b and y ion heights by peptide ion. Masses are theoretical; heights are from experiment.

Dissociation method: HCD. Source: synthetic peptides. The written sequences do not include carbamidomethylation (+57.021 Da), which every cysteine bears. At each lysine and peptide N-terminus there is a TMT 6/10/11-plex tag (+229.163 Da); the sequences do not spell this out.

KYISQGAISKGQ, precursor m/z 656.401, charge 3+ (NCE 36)
(294.218,200) [b1^2+] (375.749,480) [b2^2+] (432.291,569) [b3^2+] (475.807,410) [b4^2+]
(539.837,470) [b5^2+] (561.356,180) [y3] (568.347,599) [b6^2+] (587.428,110) [b1]
(603.866,999) [b7^2+] (648.388,959) [y4] (660.408,320) [b8^2+] (703.924,110) [b9^2+]
(750.491,110) [b2] (761.472,370) [y5] (832.509,240) [y6] (863.576,130) [b3]
(889.530,400) [y7] (950.608,60) [b4] (1104.621,190) [y9] (1206.725,100) [b7]

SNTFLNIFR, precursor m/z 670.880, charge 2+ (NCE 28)
(175.119,999) [y1] (317.202,240) [b1] (322.187,110) [y2] (431.245,170) [b2]
(435.271,70) [y3] (532.293,300) [b3] (549.314,90) [y4] (679.361,410) [b4]
(792.445,320) [b5] (809.467,170) [y6] (906.488,559) [b6] (910.515,80) [y7]
(1019.572,330) [b7] (1024.557,150) [y8] (1166.641,290) [b8]

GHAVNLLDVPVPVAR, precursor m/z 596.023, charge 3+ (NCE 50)
(175.119,250) [y1] (212.629,430) [b2^2+] (221.642,10) [y4^2+] (246.156,60) [y2]
(248.147,350) [b3^2+] (287.192,230) [b1] (297.682,130) [b4^2+] (345.224,30) [y3]
(354.703,280) [b5^2+] (411.245,20) [b6^2+] (424.251,999) [b2] (442.277,250) [y4]
(495.288,679) [b3] (541.346,30) [y5] (594.356,150) [b4] (638.398,220) [y6]
(708.399,160) [b5] (737.467,100) [y7] (821.483,10) [b6] (852.494,30) [y8]

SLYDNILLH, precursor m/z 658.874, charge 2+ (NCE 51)
(156.077,829) [y1] (269.161,50) [y2] (317.202,440) [b1] (430.286,420) [b2]
(593.350,190) [b3] (708.377,999) [b4] (822.419,290) [b5]

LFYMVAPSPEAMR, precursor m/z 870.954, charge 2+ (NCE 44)
(175.119,669) [y1] (306.159,60) [y2] (343.254,999) [b1] (377.197,280) [y3]
(479.245,20) [y9^2+] (490.323,579) [b2] (603.292,120) [y5] (653.386,480) [b3]
(690.324,20) [y6] (784.427,370) [b4] (787.377,160) [y7] (858.414,120) [y8]
(883.495,180) [b5] (954.532,100) [b6] (957.482,80) [y9] (1088.523,70) [y10]
(1251.586,50) [y11] (1398.654,60) [y12]

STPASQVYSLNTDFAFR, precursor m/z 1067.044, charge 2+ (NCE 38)
(175.119,330) [y1] (317.202,599) [b1] (322.187,70) [y2] (393.224,100) [y3]
(418.250,589) [b2] (540.293,999) [y4] (586.340,170) [b4] (655.320,70) [y5]
(673.372,150) [b5] (756.367,50) [y6] (801.430,290) [b6] (870.410,80) [y7]
(900.499,220) [b7] (983.495,50) [y8] (1063.562,100) [b8] (1070.526,120) [y9]
(1150.594,60) [b9] (1233.590,160) [y10] (1263.678,20) [b10] (1332.658,80) [y11]
(1377.721,10) [b11] (1460.717,30) [y12] (1547.749,50) [y13] (1593.796,20) [b13]
(1618.786,30) [y14] (1715.839,120) [y15]

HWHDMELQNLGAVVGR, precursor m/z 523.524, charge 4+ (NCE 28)
(175.119,60) [y1] (215.642,50) [y4^2+] (232.140,70) [y2] (331.209,230) [y3]
(355.831,20) [b6^3+] (367.229,30) [b1] (393.525,10) [b7^3+] (403.201,50) [b4^2+]
(430.277,230) [y4] (436.212,50) [b8^3+] (468.721,40) [b5^2+] (474.226,90) [b9^3+]
(501.314,200) [y5] (511.921,40) [b10^3+] (530.928,30) [b11^3+] (533.242,400) [b6^2+]
(558.336,999) [y6] (589.784,330) [b7^2+] (653.814,480) [b8^2+] (671.420,50) [y7]
(710.835,659) [b9^2+] (767.377,50) [b10^2+] (785.463,50) [y8] (795.888,80) [b11^2+]
(831.406,30) [b12^2+] (1065.477,20) [b6] (1178.561,20) [b7]

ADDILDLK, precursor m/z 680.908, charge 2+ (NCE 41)
(301.207,120) [b1] (376.276,280) [y1] (416.234,290) [b2] (489.360,470) [y2]
(531.261,999) [b3] (604.387,140) [y3] (644.345,250) [b4] (717.471,120) [y4]
(757.429,120) [b5] (830.555,100) [y5] (872.456,490) [b6] (945.582,60) [y6]
(985.540,50) [b7] (1060.609,30) [y7]

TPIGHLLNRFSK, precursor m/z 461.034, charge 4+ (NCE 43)
(331.218,999) [b1] (368.221,70) [b5^2+] (376.276,100) [y1] (383.742,20) [y4^2+]
(415.254,30) [y8^3+] (424.763,10) [b6^2+] (428.271,20) [b2] (440.764,50) [y5^2+]
(463.308,150) [y2] (497.306,270) [y6^2+] (541.355,130) [b3] (553.848,300) [y7^2+]
(598.376,330) [b4] (610.376,110) [y3] (622.377,40) [y8^2+] (650.888,90) [y9^2+]
(707.430,20) [y10^2+] (735.435,20) [b5]

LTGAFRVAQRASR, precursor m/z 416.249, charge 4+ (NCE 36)
(175.119,300) [y1] (245.148,30) [y4^2+] (262.151,200) [y2] (263.156,30) [y7^3+]
(309.178,40) [y5^2+] (333.188,440) [y3] (343.254,490) [b1] (344.696,340) [y6^2+]
(364.212,50) [y9^3+] (387.892,30) [y10^3+] (394.230,779) [y7^2+] (406.899,110) [y11^3+]
(438.269,340) [b6^2+] (440.581,300) [y12^3+] (443.937,110) [b10^3+] (444.302,180) [b2]
(467.616,30) [b11^3+] (487.803,100) [b7^2+] (496.626,170) [b12^3+] (501.323,999) [b3]
(523.321,240) [b8^2+] (545.815,20) [y9^2+] (572.361,569) [b4] (581.334,40) [y10^2+]
(587.351,160) [b9^2+] (609.844,100) [y11^2+] (660.368,330) [y12^2+] (688.385,20) [y6]
(719.429,60) [b5]

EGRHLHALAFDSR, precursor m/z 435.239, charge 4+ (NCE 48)
(175.119,260) [y1] (262.151,999) [y2] (286.671,230) [b3^2+] (320.517,10) [b6^3+]
(355.201,310) [b4^2+] (359.213,80) [b1] (377.178,90) [y3] (411.743,180) [b5^2+]
(416.234,40) [b2] (480.272,210) [b6^2+] (515.791,40) [b7^2+] (524.246,40) [y4]
(572.335,130) [b3] (595.283,70) [y5] (708.367,10) [y6] (709.394,30) [b4]
(822.478,20) [b5]

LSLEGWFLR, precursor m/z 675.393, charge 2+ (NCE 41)
(175.119,999) [y1] (288.203,120) [y2] (343.254,380) [b1] (430.286,390) [b2]
(435.271,100) [y3] (543.370,260) [b3] (621.351,40) [y4] (672.413,410) [b4]
(678.372,539) [y5] (729.434,899) [b5] (807.415,100) [y6] (915.514,340) [b6]
(920.499,80) [y7] (1007.531,310) [y8] (1062.582,120) [b7]

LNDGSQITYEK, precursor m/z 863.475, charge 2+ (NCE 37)
(343.254,410) [b1] (376.276,679) [y1] (457.297,230) [b2] (505.318,330) [y2]
(572.324,999) [b3] (629.346,140) [b4] (668.382,410) [y3] (716.378,190) [b5]
(769.429,490) [y4] (844.436,519) [b6] (882.513,170) [y5] (957.520,280) [b7]
(1010.572,80) [y6] (1058.568,160) [b8] (1097.604,20) [y7] (1154.625,350) [y8]
(1221.631,80) [b9] (1269.652,80) [y9] (1350.674,110) [b10] (1383.695,100) [y10]

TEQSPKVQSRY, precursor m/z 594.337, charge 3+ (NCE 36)
(182.081,87) [y1] (331.218,174) [b1] (338.182,87) [y2] (425.214,87) [y3]
(460.260,434) [b2] (553.273,130) [y4] (553.830,391) [y7^2+] (565.335,999) [b6^2+]
(588.319,825) [b3] (597.346,217) [y8^2+] (614.869,739) [b7^2+] (652.341,174) [y5]
(661.375,434) [y9^2+] (675.351,348) [b4] (678.898,478) [b8^2+] (722.414,304) [b9^2+]
(725.896,391) [y10^2+] (1106.652,130) [y7] (1193.684,43) [y8]